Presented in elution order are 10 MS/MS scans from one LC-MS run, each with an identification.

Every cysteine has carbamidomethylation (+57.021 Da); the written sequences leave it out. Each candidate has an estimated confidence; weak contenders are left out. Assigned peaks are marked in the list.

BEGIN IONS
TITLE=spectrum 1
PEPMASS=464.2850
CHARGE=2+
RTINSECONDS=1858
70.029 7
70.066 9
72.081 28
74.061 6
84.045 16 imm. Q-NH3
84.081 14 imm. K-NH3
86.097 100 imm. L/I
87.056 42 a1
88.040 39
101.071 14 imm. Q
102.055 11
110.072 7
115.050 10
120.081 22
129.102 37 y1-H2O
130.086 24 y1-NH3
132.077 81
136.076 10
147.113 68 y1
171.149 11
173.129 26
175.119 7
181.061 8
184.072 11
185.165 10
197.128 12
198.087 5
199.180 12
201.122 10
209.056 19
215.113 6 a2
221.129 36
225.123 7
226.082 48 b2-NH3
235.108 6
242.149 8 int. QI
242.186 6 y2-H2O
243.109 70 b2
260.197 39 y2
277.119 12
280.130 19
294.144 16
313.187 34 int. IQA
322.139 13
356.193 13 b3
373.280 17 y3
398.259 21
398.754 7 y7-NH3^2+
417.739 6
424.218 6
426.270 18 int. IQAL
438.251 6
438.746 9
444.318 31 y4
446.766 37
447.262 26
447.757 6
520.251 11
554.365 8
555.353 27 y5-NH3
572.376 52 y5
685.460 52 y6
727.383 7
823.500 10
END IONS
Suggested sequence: NQIQALLK
Confidence: 99%
Monoisotopic mass: 926.5549 Da; Precursor mass error: +0.6 ppm; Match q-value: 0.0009; Organism: Psylliodes chrysocephalus

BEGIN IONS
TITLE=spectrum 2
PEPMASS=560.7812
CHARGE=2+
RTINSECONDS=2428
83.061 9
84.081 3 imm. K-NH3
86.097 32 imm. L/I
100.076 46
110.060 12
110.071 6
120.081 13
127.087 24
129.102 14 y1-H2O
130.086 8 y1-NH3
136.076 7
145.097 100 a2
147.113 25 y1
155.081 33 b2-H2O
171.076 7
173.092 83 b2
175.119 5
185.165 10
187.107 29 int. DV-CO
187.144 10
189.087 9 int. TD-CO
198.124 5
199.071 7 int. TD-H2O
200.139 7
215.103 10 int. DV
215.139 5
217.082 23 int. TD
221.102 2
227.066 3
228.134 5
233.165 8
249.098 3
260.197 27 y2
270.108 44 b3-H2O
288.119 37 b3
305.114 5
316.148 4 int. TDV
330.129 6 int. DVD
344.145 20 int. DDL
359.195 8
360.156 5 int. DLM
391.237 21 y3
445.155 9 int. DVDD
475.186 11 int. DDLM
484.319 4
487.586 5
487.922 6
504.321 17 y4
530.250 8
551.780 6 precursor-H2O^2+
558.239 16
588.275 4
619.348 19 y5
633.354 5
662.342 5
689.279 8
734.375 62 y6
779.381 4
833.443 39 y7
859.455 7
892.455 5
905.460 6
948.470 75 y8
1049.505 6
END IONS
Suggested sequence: ATDVDDLMLK
Confidence: 99%
Monoisotopic mass: 1119.5482 Da; Precursor mass error: -0.3 ppm; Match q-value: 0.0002; Organism: Psylliodes chrysocephalus

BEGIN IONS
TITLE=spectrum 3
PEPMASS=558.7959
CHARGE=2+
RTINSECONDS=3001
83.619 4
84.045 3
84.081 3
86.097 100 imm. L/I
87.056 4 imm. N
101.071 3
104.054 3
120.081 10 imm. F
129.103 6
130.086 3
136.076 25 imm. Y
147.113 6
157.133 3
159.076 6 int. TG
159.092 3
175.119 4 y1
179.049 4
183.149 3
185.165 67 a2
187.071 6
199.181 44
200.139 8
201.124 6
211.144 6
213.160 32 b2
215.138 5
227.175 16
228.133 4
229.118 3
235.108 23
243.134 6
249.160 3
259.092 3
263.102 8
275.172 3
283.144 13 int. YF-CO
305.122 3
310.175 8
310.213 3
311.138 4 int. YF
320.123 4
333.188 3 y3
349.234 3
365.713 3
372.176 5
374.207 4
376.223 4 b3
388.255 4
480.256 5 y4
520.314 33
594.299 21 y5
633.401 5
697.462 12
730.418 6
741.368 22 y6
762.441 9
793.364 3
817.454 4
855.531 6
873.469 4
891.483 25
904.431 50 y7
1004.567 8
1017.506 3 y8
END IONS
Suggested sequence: VIYFNFTGR
Confidence: 99%
Monoisotopic mass: 1115.5764 Da; Precursor mass error: +0.8 ppm; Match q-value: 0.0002; Organism: Psylliodes chrysocephalus
Likely co-fragmented peptide: ILEEIPLYK, charge 2, m/z 559.33; its peaks: 147.113 = y1; 227.175 = b2; 310.175 = y2; 520.314 = y4; 633.401 = y5; 762.441 = y6; 891.483 = y7; 1004.567 = y8

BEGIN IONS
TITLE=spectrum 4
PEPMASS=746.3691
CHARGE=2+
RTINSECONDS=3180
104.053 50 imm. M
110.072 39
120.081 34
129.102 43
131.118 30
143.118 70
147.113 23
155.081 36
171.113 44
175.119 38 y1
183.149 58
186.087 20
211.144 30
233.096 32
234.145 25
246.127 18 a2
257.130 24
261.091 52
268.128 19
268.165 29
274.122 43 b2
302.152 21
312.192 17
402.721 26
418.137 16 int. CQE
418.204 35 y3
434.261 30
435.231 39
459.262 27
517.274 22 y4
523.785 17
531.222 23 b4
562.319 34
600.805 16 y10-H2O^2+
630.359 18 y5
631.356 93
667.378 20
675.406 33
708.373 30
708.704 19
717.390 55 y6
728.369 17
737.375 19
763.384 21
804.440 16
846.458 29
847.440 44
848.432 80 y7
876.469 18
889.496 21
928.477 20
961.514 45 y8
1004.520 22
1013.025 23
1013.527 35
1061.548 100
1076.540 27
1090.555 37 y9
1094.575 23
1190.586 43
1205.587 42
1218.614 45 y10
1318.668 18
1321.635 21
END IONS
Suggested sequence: LCQELMSLVNER
Confidence: 99%
Monoisotopic mass: 1490.7221 Da; Precursor mass error: +1.0 ppm; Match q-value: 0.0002; Organism: Psylliodes chrysocephalus

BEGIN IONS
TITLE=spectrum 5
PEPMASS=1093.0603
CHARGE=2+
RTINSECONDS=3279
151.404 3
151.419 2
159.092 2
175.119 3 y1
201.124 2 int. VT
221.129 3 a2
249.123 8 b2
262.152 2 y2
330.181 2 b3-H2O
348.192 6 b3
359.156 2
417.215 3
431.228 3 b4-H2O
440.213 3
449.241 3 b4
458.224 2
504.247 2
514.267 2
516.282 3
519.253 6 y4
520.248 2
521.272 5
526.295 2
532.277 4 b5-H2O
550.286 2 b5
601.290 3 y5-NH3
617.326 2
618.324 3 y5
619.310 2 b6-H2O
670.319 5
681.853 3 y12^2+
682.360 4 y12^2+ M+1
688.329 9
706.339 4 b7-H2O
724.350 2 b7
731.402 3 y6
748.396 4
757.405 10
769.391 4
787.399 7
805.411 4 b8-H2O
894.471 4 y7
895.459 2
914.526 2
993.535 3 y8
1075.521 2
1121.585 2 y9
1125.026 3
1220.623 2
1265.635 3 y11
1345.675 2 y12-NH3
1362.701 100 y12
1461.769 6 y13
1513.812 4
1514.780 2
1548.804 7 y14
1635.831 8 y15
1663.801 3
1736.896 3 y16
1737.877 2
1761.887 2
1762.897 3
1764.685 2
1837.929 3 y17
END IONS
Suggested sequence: TFVTTSSVPGSQVYLVQESR
Confidence: 99%
Monoisotopic mass: 2184.1063 Da; Precursor mass error: -0.1 ppm; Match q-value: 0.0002; Organism: Psylliodes chrysocephalus

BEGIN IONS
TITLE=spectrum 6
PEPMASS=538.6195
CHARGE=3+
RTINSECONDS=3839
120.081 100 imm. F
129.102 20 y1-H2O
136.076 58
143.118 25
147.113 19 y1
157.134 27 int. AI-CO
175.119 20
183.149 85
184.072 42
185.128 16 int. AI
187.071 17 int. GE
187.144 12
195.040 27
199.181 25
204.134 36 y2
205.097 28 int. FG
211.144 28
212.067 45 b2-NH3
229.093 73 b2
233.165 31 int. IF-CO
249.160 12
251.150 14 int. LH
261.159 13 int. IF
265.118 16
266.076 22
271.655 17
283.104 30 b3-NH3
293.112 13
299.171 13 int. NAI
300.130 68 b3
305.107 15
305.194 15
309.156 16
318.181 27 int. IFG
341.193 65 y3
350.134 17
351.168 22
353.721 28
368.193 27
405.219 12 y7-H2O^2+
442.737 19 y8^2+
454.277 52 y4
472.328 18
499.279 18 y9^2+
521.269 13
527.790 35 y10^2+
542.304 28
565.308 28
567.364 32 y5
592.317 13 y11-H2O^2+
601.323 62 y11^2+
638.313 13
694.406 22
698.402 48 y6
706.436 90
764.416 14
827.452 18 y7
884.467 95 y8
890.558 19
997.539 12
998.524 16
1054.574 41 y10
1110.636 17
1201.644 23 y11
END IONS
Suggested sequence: NNAIFGLGEMILHGK
Confidence: 99%
Monoisotopic mass: 1612.8395 Da; Precursor mass error: -1.8 ppm; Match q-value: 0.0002; Organism: Psylliodes chrysocephalus

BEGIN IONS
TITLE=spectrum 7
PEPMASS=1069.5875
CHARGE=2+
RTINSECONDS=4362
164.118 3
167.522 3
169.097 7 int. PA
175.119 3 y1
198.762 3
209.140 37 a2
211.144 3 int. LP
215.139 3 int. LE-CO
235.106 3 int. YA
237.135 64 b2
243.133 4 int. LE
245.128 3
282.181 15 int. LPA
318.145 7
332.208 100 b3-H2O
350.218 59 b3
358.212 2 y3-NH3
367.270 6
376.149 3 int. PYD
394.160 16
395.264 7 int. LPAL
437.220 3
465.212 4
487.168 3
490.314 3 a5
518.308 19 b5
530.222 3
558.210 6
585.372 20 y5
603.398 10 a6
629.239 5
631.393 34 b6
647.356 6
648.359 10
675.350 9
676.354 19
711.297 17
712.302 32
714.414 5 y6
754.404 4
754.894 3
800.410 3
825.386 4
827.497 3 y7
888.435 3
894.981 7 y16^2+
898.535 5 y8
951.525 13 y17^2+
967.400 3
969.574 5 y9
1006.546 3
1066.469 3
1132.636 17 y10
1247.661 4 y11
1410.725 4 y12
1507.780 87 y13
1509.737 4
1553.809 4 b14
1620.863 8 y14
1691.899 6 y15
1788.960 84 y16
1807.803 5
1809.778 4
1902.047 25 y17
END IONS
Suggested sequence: HVLPALPYDYAALEPIISR
Confidence: 99%
Monoisotopic mass: 2137.1572 Da; Precursor mass error: +1.5 ppm; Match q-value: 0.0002; Organism: Psylliodes chrysocephalus

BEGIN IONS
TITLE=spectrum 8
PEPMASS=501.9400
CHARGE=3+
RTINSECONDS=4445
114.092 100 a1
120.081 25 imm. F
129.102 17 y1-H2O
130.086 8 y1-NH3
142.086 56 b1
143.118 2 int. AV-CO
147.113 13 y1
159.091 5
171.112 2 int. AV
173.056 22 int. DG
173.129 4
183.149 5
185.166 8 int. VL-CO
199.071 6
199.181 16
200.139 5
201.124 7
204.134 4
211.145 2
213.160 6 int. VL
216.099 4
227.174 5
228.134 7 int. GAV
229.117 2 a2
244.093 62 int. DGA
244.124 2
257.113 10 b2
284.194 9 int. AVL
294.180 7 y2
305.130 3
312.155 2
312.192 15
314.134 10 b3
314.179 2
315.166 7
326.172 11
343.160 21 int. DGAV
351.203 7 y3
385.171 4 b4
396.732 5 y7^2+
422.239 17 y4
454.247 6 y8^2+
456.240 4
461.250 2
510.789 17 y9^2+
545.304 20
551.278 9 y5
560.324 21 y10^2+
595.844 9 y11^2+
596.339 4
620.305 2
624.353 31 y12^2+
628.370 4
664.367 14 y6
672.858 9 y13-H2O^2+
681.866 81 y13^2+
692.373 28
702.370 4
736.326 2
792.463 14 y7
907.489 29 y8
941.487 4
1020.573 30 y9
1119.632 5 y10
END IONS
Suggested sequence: [+42.0106]-VDGAVLDKLEAGFK
Confidence: 99%
Monoisotopic mass: 1502.7981 Da; Precursor mass error: +0.1 ppm; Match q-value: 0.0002; Organism: Psylliodes chrysocephalus

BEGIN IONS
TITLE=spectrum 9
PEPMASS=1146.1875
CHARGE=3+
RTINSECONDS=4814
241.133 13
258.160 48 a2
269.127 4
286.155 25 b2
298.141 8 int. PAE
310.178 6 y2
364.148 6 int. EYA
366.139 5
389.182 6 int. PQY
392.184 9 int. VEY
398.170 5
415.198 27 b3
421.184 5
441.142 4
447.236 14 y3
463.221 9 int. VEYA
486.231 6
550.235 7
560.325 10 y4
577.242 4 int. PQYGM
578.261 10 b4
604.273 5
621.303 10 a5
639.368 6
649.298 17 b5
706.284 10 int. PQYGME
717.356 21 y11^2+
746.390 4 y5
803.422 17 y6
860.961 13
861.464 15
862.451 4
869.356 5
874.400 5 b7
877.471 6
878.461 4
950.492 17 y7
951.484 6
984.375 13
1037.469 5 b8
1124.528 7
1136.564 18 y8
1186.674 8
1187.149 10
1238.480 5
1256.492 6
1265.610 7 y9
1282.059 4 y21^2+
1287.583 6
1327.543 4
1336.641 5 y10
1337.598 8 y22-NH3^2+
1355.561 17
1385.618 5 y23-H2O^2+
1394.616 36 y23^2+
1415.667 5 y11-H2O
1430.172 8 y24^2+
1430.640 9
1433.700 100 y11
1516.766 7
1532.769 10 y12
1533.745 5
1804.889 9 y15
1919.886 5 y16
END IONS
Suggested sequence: WVEYAPQYGMEYDGSQVPAEWFGWLHYK
Confidence: 99%
Monoisotopic mass: 3435.5335 Da; Precursor mass error: +2.1 ppm; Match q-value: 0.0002; Organism: Psylliodes chrysocephalus

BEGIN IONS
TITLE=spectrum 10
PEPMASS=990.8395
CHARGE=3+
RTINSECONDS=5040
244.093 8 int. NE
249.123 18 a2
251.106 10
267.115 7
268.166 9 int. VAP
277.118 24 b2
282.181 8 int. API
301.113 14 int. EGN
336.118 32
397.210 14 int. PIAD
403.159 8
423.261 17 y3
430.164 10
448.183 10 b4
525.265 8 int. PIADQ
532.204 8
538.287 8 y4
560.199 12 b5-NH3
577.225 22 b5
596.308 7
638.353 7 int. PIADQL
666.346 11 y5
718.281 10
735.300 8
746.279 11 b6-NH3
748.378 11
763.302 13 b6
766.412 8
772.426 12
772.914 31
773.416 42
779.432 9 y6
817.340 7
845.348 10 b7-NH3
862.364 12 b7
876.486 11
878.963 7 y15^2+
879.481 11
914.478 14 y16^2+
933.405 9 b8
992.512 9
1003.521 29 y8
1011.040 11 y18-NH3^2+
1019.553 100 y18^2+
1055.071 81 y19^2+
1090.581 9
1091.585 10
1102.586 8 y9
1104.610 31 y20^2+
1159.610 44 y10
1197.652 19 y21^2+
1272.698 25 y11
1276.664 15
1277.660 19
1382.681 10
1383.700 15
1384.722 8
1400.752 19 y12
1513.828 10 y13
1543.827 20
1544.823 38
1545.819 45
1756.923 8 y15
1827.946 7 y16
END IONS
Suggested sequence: FEGNEWVAPIADQLQLGVSHLQDYLK
Confidence: 99%
Monoisotopic mass: 2969.4923 Da; Precursor mass error: +1.5 ppm; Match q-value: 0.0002; Organism: Psylliodes chrysocephalus

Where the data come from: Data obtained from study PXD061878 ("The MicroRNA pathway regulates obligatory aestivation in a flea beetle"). Sample: Psylliodes chrysocephalus. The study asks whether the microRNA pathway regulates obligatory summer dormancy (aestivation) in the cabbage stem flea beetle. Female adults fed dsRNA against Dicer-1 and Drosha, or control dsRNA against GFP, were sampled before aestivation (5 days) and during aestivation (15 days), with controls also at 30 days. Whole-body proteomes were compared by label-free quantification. Recorded for this sample: material: whole body, adult females (pool of 4). Cleaved with trypsin. Instrument: Q Exactive (fragmentation by HCD).